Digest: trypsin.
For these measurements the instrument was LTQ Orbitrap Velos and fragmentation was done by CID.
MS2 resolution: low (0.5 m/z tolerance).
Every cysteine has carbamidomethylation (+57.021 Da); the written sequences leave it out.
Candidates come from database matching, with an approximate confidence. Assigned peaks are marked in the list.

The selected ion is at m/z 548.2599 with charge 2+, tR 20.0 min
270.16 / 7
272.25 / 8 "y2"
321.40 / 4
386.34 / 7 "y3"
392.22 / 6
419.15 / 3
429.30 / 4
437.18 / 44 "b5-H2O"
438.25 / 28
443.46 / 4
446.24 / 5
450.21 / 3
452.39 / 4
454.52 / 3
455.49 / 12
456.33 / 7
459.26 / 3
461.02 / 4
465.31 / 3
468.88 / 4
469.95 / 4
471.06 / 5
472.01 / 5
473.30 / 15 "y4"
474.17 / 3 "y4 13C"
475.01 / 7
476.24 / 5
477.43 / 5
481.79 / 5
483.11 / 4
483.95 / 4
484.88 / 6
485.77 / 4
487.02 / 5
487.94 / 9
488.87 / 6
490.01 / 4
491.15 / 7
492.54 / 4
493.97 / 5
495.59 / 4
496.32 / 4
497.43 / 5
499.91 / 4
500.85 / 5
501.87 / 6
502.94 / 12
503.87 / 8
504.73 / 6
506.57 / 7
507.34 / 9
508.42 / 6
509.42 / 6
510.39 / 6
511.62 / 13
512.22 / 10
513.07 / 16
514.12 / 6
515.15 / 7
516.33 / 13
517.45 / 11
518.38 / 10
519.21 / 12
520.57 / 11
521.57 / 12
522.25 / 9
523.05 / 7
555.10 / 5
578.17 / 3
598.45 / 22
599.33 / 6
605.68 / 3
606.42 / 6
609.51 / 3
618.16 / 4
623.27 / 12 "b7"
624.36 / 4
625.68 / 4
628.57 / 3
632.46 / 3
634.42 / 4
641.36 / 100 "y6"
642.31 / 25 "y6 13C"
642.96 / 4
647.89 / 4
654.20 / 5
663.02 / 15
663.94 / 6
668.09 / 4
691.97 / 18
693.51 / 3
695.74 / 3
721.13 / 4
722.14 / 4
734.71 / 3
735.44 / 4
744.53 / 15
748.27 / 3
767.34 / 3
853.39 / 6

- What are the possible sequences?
  QGGPDPASNPR
Estimated confidence: 98%
Close rivals: n/a

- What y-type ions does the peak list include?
  y2, y3, y4 and y6.

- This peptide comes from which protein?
  Probable transcriptional regulatory protein PP_1214 (PP_1214, Q88NJ3), residues 38 to 48.

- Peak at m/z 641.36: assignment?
  The signal at m/z 641.36 corresponds to y6, namely the last 6 residues (PASNPR), charge 1+.